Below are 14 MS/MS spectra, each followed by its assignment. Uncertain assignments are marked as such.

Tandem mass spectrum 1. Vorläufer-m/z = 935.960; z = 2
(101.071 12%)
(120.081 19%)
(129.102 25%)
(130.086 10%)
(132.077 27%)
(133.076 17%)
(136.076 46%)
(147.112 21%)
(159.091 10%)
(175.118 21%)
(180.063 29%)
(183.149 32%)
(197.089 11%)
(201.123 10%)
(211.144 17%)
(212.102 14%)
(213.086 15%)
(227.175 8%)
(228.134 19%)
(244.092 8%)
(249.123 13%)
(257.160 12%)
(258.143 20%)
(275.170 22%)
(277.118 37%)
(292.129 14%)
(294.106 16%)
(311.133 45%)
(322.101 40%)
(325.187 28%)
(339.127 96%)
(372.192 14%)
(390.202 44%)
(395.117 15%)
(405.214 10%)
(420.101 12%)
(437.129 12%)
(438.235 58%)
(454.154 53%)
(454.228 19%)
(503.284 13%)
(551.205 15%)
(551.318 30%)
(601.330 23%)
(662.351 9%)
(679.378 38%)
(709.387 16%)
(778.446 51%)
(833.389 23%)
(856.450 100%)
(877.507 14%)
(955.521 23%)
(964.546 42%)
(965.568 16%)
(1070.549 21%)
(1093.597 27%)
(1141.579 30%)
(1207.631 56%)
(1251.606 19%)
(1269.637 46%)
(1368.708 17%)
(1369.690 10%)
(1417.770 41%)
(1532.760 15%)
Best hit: unassigned
Neutral mass: 1869.905 Da

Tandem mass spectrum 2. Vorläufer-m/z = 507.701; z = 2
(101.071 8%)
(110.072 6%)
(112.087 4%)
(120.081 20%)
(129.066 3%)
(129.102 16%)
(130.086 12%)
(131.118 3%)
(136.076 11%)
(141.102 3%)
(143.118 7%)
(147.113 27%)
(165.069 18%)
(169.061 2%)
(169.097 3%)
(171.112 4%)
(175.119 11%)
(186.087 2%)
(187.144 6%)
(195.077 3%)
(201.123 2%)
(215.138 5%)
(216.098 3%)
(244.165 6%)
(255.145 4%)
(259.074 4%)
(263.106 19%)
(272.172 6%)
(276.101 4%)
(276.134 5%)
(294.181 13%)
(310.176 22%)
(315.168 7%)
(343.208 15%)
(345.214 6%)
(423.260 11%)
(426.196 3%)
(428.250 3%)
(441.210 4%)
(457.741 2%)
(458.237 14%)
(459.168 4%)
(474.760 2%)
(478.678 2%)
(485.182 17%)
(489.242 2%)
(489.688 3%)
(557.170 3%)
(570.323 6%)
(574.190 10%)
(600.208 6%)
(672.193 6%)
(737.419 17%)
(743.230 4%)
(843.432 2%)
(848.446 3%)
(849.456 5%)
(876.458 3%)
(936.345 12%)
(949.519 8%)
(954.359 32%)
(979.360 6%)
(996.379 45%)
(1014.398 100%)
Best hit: unknown
Neutral mass: 1013.387 Da

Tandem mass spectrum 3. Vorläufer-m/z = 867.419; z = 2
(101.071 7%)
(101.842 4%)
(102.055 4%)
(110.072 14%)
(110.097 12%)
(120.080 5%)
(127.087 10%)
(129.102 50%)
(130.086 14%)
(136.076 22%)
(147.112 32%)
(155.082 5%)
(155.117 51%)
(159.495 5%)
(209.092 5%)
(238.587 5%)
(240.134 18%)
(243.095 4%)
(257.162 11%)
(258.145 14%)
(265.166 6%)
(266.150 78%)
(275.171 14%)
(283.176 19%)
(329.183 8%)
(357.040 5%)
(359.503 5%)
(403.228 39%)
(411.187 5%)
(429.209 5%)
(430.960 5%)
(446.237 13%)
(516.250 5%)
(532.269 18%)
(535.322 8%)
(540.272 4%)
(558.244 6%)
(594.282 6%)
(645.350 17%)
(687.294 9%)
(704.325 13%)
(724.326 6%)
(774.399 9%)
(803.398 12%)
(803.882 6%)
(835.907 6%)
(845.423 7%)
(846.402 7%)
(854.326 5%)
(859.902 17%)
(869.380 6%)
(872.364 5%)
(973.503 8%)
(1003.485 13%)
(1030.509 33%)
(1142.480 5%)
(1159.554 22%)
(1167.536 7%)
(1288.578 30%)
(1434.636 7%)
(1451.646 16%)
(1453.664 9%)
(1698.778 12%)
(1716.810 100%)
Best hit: none found
Neutral mass: 1732.823 Da

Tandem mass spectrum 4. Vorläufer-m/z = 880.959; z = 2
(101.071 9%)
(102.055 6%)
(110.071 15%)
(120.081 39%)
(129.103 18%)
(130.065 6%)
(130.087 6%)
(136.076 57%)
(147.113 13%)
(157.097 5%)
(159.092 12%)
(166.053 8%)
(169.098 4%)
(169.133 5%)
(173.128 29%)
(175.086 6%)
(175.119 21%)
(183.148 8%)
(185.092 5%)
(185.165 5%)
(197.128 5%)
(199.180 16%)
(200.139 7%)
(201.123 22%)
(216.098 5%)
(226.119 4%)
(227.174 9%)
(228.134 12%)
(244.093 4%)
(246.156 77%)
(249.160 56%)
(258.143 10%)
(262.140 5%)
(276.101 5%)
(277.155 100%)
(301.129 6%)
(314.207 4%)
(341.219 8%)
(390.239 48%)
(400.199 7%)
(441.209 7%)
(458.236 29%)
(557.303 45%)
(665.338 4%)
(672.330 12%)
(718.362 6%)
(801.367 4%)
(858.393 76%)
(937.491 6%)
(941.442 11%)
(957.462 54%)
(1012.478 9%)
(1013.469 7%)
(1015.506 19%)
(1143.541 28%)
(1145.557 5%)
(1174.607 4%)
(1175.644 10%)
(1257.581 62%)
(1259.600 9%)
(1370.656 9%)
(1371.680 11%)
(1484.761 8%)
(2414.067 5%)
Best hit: none found
Neutral mass: 1759.903 Da

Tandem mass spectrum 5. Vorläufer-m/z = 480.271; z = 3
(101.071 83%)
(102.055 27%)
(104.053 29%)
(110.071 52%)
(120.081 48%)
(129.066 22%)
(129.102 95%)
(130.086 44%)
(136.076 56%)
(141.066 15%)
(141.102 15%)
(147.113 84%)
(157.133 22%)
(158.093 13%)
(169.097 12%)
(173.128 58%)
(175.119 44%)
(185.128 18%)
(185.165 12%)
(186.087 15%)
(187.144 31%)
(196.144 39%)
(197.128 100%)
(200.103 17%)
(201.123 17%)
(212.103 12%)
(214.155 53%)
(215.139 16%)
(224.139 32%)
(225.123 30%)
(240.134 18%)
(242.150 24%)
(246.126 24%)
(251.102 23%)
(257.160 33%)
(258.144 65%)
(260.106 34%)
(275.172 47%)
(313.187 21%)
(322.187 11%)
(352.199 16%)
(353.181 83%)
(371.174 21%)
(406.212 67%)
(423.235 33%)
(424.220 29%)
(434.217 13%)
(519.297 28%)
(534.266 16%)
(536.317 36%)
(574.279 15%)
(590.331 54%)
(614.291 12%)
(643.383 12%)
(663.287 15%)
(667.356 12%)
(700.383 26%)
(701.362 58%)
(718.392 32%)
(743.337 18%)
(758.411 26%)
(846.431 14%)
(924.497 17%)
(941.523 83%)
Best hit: not identified
Neutral mass: 1437.791 Da

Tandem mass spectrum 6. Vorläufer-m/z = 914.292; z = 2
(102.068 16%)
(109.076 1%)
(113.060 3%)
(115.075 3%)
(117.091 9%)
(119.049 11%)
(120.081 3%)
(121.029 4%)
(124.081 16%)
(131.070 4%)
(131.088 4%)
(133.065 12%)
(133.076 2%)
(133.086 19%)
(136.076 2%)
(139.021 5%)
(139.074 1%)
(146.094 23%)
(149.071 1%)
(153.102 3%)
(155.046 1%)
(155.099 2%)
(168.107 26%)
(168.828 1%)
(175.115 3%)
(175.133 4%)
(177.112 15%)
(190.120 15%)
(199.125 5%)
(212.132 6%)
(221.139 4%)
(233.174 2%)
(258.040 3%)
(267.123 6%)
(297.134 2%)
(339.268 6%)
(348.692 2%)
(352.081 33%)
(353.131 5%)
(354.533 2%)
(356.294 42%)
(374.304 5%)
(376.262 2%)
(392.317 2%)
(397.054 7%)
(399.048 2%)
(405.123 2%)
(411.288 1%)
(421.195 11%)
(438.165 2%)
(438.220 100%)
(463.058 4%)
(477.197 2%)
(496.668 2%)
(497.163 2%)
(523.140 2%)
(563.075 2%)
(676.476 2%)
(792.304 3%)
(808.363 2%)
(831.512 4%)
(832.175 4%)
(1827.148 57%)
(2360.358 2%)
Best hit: no reliable match
Neutral mass: 1826.569 Da

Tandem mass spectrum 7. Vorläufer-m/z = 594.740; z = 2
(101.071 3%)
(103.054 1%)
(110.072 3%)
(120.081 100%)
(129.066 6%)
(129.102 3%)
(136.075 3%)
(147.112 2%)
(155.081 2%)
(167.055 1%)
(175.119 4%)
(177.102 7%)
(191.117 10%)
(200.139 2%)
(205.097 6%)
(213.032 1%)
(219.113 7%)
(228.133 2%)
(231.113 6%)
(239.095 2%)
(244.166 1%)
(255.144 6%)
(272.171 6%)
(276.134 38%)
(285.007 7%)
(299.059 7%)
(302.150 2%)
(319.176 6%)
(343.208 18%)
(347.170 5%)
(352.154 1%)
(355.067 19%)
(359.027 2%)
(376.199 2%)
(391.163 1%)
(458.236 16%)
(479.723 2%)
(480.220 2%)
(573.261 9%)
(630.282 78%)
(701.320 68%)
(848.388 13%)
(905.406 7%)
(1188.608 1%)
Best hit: no reliable match
Neutral mass: 1187.465 Da

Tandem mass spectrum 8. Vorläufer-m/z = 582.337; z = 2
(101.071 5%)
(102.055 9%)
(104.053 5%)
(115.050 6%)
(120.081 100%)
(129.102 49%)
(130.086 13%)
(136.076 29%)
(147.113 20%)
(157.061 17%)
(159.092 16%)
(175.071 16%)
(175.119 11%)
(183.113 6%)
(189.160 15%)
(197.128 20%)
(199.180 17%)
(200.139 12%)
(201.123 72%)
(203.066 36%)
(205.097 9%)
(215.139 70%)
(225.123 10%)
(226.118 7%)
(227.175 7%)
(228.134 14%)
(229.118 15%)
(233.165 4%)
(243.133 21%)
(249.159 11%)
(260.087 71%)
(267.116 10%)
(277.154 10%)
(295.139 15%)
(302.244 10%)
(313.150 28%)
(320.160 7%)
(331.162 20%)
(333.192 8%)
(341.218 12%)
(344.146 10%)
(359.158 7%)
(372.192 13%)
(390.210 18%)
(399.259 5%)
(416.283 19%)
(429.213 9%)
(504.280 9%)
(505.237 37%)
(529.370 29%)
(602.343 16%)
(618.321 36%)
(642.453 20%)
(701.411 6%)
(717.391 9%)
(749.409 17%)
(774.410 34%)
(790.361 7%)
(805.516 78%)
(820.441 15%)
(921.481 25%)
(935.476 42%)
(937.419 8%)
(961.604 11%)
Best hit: none found
Neutral mass: 1162.659 Da

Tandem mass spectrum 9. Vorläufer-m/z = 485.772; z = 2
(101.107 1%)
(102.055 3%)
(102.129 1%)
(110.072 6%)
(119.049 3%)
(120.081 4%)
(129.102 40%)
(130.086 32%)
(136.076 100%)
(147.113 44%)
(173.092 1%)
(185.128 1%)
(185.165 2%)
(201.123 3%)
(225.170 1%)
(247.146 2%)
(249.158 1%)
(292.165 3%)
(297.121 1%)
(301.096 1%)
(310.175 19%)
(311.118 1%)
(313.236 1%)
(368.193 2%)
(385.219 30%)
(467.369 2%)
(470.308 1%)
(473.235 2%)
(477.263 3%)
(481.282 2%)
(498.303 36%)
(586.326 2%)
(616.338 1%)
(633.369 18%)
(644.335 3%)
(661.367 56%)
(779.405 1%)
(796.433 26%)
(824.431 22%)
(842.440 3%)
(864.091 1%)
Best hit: RLDLYYK [70%]
Neutral mass: 969.529 Da
Annotation: imm K 101.107, y1-H2O 129.102, y1-NH3 130.086, imm Y 136.076, y1 147.113, y2-H2O 292.165, y2 310.175, b3-NH3 368.193, b3 385.219, a4 470.308, y3 473.235, b4-NH3 481.282, b4 498.303, y4 586.326, a5 633.369, b5-NH3 644.335, b5 661.367, a6 796.433, b6 824.431

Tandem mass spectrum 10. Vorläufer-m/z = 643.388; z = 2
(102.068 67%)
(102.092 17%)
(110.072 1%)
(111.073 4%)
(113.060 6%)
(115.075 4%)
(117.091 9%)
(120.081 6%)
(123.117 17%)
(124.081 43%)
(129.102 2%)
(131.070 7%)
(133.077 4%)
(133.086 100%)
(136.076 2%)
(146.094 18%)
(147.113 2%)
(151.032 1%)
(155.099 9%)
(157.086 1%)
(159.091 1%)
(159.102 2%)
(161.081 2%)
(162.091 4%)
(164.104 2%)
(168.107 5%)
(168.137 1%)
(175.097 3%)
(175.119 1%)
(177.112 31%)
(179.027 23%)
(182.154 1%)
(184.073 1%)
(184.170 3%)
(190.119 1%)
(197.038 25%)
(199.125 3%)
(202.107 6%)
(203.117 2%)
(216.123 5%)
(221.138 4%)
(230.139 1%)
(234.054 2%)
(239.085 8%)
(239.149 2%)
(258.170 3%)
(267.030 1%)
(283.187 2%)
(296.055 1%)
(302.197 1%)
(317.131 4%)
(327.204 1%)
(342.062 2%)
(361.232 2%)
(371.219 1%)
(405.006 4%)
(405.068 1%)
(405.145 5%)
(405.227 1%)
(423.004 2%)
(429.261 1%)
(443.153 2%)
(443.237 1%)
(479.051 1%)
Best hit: no peptide assigned
Neutral mass: 1284.761 Da

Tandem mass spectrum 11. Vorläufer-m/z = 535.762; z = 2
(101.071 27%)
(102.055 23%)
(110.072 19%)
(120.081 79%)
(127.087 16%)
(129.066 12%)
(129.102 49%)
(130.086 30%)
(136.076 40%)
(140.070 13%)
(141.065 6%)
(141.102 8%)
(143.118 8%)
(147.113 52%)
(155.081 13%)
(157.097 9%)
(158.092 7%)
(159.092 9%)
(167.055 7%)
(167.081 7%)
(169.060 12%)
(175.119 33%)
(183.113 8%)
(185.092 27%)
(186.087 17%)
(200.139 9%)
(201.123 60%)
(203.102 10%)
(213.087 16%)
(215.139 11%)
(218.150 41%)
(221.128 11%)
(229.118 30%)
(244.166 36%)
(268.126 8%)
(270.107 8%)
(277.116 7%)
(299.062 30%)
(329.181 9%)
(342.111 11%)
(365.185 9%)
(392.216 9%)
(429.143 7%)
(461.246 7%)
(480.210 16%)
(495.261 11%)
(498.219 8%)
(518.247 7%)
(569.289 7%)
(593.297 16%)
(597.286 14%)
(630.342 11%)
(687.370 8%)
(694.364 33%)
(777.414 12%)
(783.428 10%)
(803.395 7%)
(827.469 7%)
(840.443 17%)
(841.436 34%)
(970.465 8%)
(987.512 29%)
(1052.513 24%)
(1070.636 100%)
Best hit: QTM[+15.9949]SIFEAK [55%]
Neutral mass: 1069.509 Da
Annotation: a1 101.071, imm E 102.055, imm F 120.081, y1-H2O 129.102, y1-NH3 130.086, y1 147.113, y2-H2O 200.139, y2-NH3 201.123, b2-NH3 213.087, y2 218.150, y3-H2O 329.181, y6 694.364, y7-CH4SO 777.414

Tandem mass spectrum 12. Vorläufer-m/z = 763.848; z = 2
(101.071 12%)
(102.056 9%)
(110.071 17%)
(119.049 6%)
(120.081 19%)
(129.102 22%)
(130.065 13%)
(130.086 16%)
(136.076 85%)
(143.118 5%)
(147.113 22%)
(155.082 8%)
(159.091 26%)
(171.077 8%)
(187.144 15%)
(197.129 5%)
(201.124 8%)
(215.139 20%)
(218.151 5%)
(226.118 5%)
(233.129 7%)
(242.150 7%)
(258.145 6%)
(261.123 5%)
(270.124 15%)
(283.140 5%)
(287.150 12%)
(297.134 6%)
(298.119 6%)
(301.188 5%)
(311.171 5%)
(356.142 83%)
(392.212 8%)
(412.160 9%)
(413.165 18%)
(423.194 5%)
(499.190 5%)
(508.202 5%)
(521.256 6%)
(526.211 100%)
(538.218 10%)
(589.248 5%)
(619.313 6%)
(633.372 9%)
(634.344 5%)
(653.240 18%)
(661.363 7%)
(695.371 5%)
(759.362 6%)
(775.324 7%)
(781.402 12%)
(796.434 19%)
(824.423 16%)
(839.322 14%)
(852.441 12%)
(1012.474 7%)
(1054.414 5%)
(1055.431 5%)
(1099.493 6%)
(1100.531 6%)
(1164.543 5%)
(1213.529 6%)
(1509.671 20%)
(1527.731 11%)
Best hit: unassigned
Neutral mass: 1525.681 Da

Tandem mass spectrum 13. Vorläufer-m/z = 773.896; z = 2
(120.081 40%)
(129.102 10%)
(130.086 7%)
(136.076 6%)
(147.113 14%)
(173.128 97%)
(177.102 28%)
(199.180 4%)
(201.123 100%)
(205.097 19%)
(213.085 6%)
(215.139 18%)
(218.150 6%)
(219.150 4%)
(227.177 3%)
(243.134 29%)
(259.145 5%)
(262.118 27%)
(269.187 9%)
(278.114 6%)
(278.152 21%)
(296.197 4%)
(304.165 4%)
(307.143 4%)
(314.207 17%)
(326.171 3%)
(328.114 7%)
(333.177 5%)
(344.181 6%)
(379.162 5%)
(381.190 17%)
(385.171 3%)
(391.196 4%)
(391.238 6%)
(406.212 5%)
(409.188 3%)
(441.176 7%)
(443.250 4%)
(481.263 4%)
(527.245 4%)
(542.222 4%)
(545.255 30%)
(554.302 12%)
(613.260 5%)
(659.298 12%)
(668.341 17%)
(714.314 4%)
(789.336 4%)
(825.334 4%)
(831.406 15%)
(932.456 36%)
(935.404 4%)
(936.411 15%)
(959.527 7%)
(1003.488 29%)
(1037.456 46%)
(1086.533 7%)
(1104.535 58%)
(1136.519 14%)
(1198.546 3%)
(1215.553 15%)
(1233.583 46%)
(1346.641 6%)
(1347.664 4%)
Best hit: SLIETATYNYIMK [90%]
Share of listed intensity explained: 61%; Neutral mass: 1545.777 Da; Order not fixed by the main ion series: S1-L2
Annotation: y1-H2O 129.102, y1-NH3 130.086, imm Y 136.076, y1 147.113, a2 173.128, int LI-CO 199.180, b2 201.123, int IE-CO 215.139, int LI 227.177, int IE 243.134, int YN 278.114, y2 278.152, b3-H2O 296.197, b3 314.207, int IET-H2O 326.171, int IET 344.181, int TYN 379.162, int NYI 391.196, y3 391.238, int YNY 441.176, b4 443.250, int TYNY 542.222, y4 554.302, y5 668.341, y6 831.406, y7 932.456, y8 1003.488, y9-H2O 1086.533, y9 1104.535, y10 1233.583

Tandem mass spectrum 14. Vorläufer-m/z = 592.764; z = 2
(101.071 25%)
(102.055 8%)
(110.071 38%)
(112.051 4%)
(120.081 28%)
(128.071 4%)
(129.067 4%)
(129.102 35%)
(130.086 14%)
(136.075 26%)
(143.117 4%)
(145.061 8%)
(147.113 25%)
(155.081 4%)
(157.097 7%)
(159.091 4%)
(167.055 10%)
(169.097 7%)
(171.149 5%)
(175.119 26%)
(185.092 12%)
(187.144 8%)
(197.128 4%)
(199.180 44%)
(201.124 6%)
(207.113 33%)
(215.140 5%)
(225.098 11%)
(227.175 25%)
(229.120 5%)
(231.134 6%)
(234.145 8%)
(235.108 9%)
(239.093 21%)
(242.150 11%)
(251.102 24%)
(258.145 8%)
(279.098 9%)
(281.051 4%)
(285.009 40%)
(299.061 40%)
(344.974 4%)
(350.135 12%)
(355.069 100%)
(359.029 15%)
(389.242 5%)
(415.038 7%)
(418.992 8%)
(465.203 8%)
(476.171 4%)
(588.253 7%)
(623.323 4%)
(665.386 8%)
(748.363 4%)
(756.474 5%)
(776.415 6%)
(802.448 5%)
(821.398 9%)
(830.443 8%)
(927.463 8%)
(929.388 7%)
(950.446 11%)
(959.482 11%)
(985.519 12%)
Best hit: none found
Neutral mass: 1183.513 Da

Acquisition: Sample origin: Danio rerio. The study tests how loss of Opa1, the gene behind autosomal optic atrophy, affects mitochondrial proteins in vivo, using zebrafish opa1 crispant larvae. Heads of opa1 crispant and buffer-injected control larvae at about 123 hours post fertilisation were compared by label-free proteomics. Peptides were generated by digestion with trypsin. Acquisition instrument: Q Exactive. The peak lists were processed by MaxQuant, which moves fragments of known charge to their 1+ m/z.